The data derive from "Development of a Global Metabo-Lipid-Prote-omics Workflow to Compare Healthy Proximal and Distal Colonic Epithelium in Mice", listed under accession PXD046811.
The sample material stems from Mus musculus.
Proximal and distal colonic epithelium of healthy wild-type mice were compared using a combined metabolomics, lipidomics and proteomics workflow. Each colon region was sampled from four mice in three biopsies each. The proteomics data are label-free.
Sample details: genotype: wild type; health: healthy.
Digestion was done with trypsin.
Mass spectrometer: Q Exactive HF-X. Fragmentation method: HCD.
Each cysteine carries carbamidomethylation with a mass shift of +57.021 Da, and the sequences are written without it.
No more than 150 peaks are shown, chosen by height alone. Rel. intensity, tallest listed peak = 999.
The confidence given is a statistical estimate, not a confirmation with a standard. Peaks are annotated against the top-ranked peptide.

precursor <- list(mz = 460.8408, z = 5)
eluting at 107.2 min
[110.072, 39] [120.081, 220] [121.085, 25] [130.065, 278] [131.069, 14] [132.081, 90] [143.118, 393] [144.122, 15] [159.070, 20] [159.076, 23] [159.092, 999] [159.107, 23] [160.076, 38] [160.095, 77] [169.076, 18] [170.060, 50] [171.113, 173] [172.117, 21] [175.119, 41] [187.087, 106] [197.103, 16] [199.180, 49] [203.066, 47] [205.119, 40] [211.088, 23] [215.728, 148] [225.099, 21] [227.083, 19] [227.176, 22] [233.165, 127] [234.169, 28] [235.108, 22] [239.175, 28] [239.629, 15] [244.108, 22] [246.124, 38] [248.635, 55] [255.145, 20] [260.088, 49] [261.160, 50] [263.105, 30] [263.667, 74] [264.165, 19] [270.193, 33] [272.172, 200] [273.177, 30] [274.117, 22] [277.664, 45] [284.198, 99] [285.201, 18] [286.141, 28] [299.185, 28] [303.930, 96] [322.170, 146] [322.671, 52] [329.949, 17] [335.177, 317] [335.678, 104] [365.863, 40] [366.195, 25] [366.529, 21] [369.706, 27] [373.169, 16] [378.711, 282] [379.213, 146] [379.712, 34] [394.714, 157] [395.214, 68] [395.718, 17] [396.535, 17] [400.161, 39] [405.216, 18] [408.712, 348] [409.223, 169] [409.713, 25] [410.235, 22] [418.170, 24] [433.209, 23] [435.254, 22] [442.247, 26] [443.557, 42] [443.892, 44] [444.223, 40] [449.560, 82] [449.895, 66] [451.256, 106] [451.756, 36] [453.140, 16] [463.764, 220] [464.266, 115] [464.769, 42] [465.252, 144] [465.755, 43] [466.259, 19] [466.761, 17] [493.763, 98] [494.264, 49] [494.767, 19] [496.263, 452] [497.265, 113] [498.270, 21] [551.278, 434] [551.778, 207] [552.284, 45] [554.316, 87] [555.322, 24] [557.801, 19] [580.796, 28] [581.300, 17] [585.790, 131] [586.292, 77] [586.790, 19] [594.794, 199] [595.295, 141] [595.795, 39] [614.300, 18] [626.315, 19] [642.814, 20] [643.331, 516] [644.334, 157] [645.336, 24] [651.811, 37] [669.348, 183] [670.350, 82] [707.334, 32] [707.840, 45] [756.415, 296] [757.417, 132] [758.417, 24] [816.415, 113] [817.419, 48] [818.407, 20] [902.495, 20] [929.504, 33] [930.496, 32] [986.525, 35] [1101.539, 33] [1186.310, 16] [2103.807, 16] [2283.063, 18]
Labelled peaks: 175.119 [y1], 272.172 [y2], 205.119 [y3^2], 496.263 [y4], 248.635 [y4^2], 643.331 [y5], 322.170 [y5^2], 756.415 [y6], 378.711 [y6^2], 435.254 [y7^2], 463.764 [y8^2], 270.193 [b2], 554.316 [b4], 277.664 [b4^2], 669.348 [b5], 335.177 [b5^2], 816.415 [b6], 408.712 [b6^2], 929.504 [b7], 465.252 [b7^2], 986.525 [b8], 493.763 [b8^2], 1101.539 [b9], 551.278 [b9^2], 594.794 [b10^2], 255.145 [y2-17], 239.629 [y4-18^2], 369.706 [y6-18^2], 585.790 [b10-18^2], 707.334 [b12-18^2], 143.118 [internal-LG-28], 171.113 [internal-LG], 197.103 [internal-SH-28], 199.180 [internal-IL-28], 203.066 [internal-DS], 225.099 [internal-SH], 227.176 [internal-IL], 233.165 [internal-FL-28], 235.108 [internal-FS], 244.108 [internal-WG], 246.124 [internal-SW-28], 260.088 [internal-GDS], 261.160 [internal-FL], 263.105 [internal-DF], 274.117 [internal-SW], 284.198 [internal-GIL], 286.141 [internal-LGD], 373.169 [internal-LGDS], 400.161 [internal-FHD], 433.209 [internal-DFLG], 444.223 [internal-SWGI], 110.072 [immonium H], 120.081 [immonium F], 159.092 [immonium W], 121.085 [immonium F 13C], 144.122 [internal-LG-28 13C], 160.095 [immonium W 13C], 172.117 [internal-LG 13C], 234.169 [internal-FL-28 13C], 273.177 [y2 13C], 285.201 [internal-GIL 13C], 322.671 [y5^2 13C], 335.678 [b5^2 13C], 379.213 [y6^2 13C], 379.712 [y6^2 13C2], 464.266 [y8^2 13C], 464.769 [y8^2 13C2], 465.755 [b7^2 13C], 466.259 [b7^2 13C2], 466.761 [b7^2 13C3], 494.264 [b8^2 13C], 494.767 [b8^2 13C2], 497.265 [y4 13C], 498.270 [y4 13C2], 551.778 [b9^2 13C], 552.284 [b9^2 13C2], 555.322 [b4 13C], 586.292 [b10-18^2 13C], 586.790 [b10-18^2 13C2], 595.295 [b10^2 13C], 595.795 [b10^2 13C2], 644.334 [y5 13C], 645.336 [y5 13C2], 670.350 [b5 13C], 707.840 [b12-18^2 13C], 757.417 [y6 13C], 758.417 [y6 13C2], 817.419 [b6 13C]
Hits: {"IRFHDFLGDSWGILFSHPR": "99%"}
Formula: C109H154N30O26 | Calculated monoisotopic mass: 2299.1651 Da | Precursor mass error: +1.1 ppm | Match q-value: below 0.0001 | Protein: Peroxiredoxin-6 (Prdx6, O08709) | Position in protein: 23-41 | Organism: Mus musculus | Residues the ladder does not order: I1-R2, F3-H4